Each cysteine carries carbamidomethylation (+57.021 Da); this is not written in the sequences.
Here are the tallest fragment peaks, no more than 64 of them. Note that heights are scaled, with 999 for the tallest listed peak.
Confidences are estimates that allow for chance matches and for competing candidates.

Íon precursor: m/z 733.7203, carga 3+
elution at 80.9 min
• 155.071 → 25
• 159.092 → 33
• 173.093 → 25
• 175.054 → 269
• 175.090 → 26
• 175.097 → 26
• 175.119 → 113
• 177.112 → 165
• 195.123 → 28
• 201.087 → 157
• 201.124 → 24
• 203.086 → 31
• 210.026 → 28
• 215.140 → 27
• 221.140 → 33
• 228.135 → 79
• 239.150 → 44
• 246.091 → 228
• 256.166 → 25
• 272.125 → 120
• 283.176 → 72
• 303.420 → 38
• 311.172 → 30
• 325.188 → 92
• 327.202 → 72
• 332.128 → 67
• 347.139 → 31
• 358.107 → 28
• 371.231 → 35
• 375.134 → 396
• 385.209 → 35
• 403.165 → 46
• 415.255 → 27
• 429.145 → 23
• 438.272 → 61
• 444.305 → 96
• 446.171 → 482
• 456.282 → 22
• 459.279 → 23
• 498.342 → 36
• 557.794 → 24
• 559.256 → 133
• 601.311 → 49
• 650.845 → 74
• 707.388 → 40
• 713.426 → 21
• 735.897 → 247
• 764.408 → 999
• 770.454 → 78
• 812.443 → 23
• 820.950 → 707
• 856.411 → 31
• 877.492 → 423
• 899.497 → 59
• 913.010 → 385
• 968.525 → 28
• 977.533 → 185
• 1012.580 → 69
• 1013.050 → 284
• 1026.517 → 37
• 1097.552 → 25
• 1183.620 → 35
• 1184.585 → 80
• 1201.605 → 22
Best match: [+43.0058]-MAEALIGGLVSAGLCGPDRIR [0.90]
Modifications: carbamylation on the N-terminus | Calculated mass: 2198.1300 Da | Intensity explained: 81% | Protein: Pyrroline-5-carboxylate reductase (proC, A0A0S4KNC4) | Protein positions: 18-38 | Neutral mass: 2198.139 Da
Interpreted peaks: 175.119 (y(1)), 444.305 (y(3)), 557.794 (y(10)^2), 1201.605 (y(11)), 601.311 (y(11)^2), 650.845 (y(12)^2), 707.388 (y(13)^2), 735.897 (y(14)^2), 764.408 (y(15)^2), 820.950 (y(16)^2), 877.492 (y(17)^2), 913.010 (y(18)^2), 977.533 (y(19)^2), 1013.050 (y(20)^2), 175.054 (b(1)), 246.091 (b(2)), 375.134 (b(3)), 446.171 (b(4)), 559.256 (b(5)), 856.411 (y(7)-17), 1026.517 (y(9)-17), 1097.552 (y(10)-17), 1184.585 (y(11)-17), 812.443 (y(16)-17^2), 347.139 (a(3)), 173.093 (int AE-28), 201.087 (int AE), 228.135 (int IGG), 272.125 (int AEA), 327.202 (int GGLV), 371.231 (int LVSA), 385.209 (int AEAL)

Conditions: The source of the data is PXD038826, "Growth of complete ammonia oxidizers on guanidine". Source species: Candidatus Nitrospira inopinata. The protein sample was treated with trypsin for digestion. The instrument was Q Exactive HF, and the fragmentation method was HCD.